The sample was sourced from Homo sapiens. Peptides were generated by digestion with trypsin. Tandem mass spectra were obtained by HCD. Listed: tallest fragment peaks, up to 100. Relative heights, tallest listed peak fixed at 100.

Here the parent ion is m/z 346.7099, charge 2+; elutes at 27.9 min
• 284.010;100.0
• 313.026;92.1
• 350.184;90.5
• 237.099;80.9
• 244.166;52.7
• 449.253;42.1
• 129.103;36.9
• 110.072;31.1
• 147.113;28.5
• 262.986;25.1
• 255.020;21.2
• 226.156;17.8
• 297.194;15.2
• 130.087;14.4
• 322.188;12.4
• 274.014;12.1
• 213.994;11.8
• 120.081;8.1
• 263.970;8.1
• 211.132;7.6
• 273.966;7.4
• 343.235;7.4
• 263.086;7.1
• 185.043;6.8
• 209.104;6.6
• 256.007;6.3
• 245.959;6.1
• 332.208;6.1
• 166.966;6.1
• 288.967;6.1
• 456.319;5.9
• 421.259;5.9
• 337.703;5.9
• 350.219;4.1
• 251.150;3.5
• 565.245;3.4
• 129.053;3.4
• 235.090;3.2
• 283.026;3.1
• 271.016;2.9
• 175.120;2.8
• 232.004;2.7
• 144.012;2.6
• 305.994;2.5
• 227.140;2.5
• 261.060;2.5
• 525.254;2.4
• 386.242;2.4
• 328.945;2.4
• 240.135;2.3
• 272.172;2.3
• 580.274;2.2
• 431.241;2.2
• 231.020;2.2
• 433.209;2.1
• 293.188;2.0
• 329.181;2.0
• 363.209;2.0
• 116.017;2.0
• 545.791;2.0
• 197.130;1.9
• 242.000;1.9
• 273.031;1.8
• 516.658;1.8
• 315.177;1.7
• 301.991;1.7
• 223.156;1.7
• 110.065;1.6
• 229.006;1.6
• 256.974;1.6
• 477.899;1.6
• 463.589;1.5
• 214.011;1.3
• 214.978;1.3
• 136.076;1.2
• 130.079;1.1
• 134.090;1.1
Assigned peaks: imm(H) = 110.072, y1-H2O = 129.103, y1-NH3 = 130.087, y1 = 147.113, int. VP = 197.130, a2 = 209.104, int. HL-CO = 223.156, y2-H2O = 226.156, y2-NH3 = 227.140, b2 = 237.099, y2 = 244.166, int. HL = 251.150, y5++ = 297.194, a3 = 322.188, p-H2O++ = 337.703, y3 = 343.235, b3 = 350.184, int. HLV = 350.219, a4 = 421.259, b4-H2O = 431.241, b4 = 449.253, y4 = 456.319
What it could be:
#1 (ac)-GHLVPK (secure)
Modifications: acetylation on the N-terminus
Molecular formula: C32H53N9O8
Theoretical neutral mass: 691.4017 Da
Mass error: +5.1 ppm
Measured neutral mass: 691.405 Da
Order not fixed by the main ion series: none